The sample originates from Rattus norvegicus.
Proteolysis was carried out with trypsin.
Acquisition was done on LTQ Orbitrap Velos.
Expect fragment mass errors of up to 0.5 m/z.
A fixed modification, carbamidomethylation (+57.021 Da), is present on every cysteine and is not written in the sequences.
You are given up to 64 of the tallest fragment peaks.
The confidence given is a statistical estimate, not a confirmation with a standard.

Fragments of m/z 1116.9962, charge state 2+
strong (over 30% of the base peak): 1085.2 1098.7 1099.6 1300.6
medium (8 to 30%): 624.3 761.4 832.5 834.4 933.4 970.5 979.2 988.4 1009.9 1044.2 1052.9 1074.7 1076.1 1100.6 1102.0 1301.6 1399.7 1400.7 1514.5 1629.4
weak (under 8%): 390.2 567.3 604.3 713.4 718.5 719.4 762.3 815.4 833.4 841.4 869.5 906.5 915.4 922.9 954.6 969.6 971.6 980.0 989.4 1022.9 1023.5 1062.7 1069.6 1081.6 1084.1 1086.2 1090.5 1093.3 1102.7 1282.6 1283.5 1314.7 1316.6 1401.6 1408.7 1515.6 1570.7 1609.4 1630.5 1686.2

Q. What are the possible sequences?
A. M[Oxidation]EIVDDDVPSFHAHGYQEK (confidence 99%)

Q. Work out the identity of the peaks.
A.
| m/z | ion |
|---|---|
| 1300.6 | y11 |
| 1099.6 | b10-H2O or y9-NH3 |
| 1301.6 | y11 13C |
| 1399.7 | y12 |
| 761.4 | y6 |
| 832.5 | y7 |
| 1514.5 | y13 |
| 979.2 | y17^2+ |
| 1400.7 | y12 13C |
| 834.4 | b7 |
| 624.3 | y5 |
| 933.4 | b8 |
| 833.4 | y7 13C |
| 1282.6 | y11-H2O |
| 719.4 | b6 |
| 969.6 | y8 |
| 762.3 | y6 13C |
| 1515.6 | y13 13C |
| 1401.6 | b12 |
| 915.4 | b8-H2O |
| 604.3 | b5 |
| 390.2 | b3 |
| 567.3 | y4 |

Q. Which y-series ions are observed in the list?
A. y4, y5, y6, y7, y8, y11, y12, y13 and y17.